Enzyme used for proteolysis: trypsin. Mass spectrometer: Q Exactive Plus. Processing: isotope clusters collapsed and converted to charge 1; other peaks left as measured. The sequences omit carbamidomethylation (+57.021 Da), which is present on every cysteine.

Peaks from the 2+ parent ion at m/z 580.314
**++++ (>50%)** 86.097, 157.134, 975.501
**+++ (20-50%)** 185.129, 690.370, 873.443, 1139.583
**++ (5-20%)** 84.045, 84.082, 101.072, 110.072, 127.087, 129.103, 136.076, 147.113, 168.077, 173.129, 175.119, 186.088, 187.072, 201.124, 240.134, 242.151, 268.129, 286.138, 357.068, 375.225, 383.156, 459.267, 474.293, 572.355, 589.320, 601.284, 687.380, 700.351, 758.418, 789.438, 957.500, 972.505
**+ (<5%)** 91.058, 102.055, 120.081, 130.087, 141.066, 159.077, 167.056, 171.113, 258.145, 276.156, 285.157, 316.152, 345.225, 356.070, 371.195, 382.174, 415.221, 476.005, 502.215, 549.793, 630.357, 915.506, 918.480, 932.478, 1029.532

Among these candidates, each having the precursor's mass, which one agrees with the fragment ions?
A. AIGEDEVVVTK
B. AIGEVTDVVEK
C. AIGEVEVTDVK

Chosen: B (AIGEVTDVVEK). Ion types: b and y; matched: 7 for A, 12 for B and 8 for C.

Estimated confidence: 0.99
Fragment annotation:
immonium E-H2O	84.045
immonium K-NH3	84.082
immonium L/I	86.097
immonium E	102.055
y1-H2O+	129.103
y1-NH3+	130.087
y1+	147.113
a2+	157.134
int(GE-CO)	159.077
int(IG)	171.113
int(VT-CO)	173.129
b2+	185.129
int(GE)	187.072
int(VT)	201.124
b3+	242.151
y2-H2O+	258.145
y2+	276.156
int(VTD)	316.152
b4+	371.195
y3+	375.225
int(VTDV)	415.221
y4+	474.293
y5+	589.320
y6+	690.370
y7+	789.438
y8+	918.480
y9-H2O+	957.500
y9+	975.501